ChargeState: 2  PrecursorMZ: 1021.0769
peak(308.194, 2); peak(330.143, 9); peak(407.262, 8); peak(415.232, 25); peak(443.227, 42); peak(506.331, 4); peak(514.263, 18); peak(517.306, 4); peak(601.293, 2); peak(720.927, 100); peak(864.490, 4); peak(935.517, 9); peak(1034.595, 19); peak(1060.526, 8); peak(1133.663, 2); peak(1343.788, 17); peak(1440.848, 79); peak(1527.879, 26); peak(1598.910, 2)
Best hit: (pyro)-QAFLASPPLVVAYAIAGTIR
Estimated confidence: 0.99
Close rivals: nothing close
Molecular formula: C97H153N23O25
Precursor mass error: -0.8 ppm
Share of listed intensity explained: 98%
From protein: aconitate hydratase (acnA-II, Q88KF4)
Location: 517-536
Neutral mass: 2040.139 Da
Assignments: {"517.306": "y5", "864.490": "y8", "935.517": "y9", "1034.595": "y10", "1133.663": "y11", "1343.788": "y13", "1440.848": "y14", "720.927": "y14++", "1527.879": "y15", "1598.910": "y16", "330.143": "b3", "443.227": "b4", "514.263": "b5", "601.293": "b6", "415.232": "a4", "308.194": "int. PPL", "407.262": "int. PPLV", "506.331": "int. PPLVV"}

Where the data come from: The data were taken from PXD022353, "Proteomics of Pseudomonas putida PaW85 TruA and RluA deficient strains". Species sampled: Pseudomonas putida KT2440. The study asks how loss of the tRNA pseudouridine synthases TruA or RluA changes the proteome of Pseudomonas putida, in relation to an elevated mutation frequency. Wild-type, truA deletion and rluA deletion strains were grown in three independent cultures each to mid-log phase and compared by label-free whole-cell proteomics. Recorded for this sample: strain: PaW85 (KT2440 isogenic); material: whole cells; genotype: truA deletion; medium: M9 glucose + casamino acids; time: mid-log phase. Protease for the digest: trypsin. These spectra were measured on LTQ Orbitrap XL.